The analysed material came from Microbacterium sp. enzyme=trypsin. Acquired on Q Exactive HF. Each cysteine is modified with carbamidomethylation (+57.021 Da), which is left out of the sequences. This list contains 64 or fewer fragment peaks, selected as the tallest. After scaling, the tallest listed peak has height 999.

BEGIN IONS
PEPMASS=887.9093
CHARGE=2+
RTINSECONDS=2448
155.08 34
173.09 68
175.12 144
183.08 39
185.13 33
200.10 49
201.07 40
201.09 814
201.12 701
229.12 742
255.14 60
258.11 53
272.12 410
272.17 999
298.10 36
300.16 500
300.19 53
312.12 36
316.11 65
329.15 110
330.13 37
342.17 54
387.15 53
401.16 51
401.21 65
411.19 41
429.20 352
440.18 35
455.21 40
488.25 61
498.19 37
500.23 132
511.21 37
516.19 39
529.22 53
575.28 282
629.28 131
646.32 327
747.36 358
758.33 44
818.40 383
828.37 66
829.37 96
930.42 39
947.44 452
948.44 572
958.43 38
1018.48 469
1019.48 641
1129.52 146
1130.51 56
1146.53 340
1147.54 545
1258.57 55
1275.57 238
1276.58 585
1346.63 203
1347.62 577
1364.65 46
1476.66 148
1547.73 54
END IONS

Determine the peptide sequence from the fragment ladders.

Precursor m/z = 887.9093, charge = 2+, neutral mass = 1773.804 Da.

We read the y series from the C-terminus, starting from water plus a proton (19.018):
y1 175.12: +156.10 = R
y2 272.17: +97.05 = P
y3 401.21: +129.04 = E
y4 488.25: +87.04 = S
y5 575.28: +87.03 = S
y6 646.32: +71.04 = A
y7 747.36: +101.04 = T
y8 818.40: +71.04 = A
y9 947.44: +129.04 = E
y10 1018.48: +71.04 = A
y11 1146.53: +128.05 = Q
y12 1275.57: +129.04 = E
y13 1346.63: +71.06 = A
MH+ - last y ion: 428.18 = unidentified residues

b ions in order from the N-terminus, measured from a proton (1.007):
b2 229.12: +228.11 = a gap that fits D + L/I, or E + V, or M + P (order open)
b3 300.16: +71.04 = A
b4 429.20: +129.04 = E
b5 500.23: +71.03 = A
b6 629.28: +129.05 = E
b8 828.37: +199.09 = a gap that fits A + Q (order open)

Sequence with mass gaps: [228.11]AEAEQAEATASSEPR.

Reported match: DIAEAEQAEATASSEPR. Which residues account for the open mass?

228.11 = DI (calculated 228.111)
Its calculated mass is 1773.802 Da, and the precursor gives 1773.804.

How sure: very strong, 99%
Explained peaks: 175.12 -> y1, 272.17 -> y2, 401.21 -> y3, 488.25 -> y4, 575.28 -> y5, 646.32 -> y6, 747.36 -> y7, 818.40 -> y8, 947.44 -> y9, 1018.48 -> y10, 1146.53 -> y11, 1275.57 -> y12, 1346.63 -> y13, 229.12 -> b2, 300.16 -> b3, 429.20 -> b4, 500.23 -> b5, 629.28 -> b6, 828.37 -> b8, 1129.52 -> b11, 255.14 -> y2-NH3, 930.42 -> y9-NH3, 1258.57 -> y12-NH3, 411.19 -> b4-H2O, 201.12 -> a2, 155.08 -> int. AT-H2O, 173.09 -> int. AT, 183.08 -> int. AE-H2O, 185.13 -> int. IA, 200.10 -> int. QA, 201.09 -> int. AE, 258.11 -> int. EQ, 272.12 -> int. AEA, 312.12 -> int. EAE-H2O, 329.15 -> int. AEQ, 330.13 -> int. EAE